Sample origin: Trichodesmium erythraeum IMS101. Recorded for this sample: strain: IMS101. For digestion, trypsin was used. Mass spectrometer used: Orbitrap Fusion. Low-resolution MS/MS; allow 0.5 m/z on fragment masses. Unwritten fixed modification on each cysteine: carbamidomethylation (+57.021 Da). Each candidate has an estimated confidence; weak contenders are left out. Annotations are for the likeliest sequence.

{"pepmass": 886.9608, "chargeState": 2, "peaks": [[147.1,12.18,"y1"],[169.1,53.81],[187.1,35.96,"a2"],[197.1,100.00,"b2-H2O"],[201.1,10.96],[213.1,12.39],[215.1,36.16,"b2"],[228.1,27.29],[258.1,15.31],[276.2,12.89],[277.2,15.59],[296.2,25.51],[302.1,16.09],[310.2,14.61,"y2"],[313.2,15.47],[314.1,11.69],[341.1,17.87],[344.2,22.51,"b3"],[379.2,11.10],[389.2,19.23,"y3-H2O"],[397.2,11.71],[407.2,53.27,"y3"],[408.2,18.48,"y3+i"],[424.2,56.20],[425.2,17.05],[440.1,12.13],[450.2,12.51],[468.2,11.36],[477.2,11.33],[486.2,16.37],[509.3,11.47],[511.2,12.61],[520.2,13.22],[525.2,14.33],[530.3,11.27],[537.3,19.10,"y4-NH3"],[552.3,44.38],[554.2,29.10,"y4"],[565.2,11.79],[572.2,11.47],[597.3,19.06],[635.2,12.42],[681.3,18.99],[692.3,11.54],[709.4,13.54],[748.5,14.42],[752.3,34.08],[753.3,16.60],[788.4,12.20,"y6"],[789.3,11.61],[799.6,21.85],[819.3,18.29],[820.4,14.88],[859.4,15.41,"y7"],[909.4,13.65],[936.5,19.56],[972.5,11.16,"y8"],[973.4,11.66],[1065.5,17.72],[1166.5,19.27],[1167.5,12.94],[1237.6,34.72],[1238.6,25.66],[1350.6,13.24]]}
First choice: TLELSQELASFFPYK
ID confidence: near certain
Runners-up: none in contention
Formula: C84H125N17O25; Theoretical neutral mass: 1771.9033 Da; Cleavages seen: 9 of 14; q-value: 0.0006; Protein match: Metal-dependent carboxypeptidase (Tery_3995, Q10XK6); Protein positions: 142-156; Organism: Trichodesmium erythraeum; Measured neutral mass: 1771.907 Da; Stretches of unproven order: T1-L2, L4-E7, S10-F11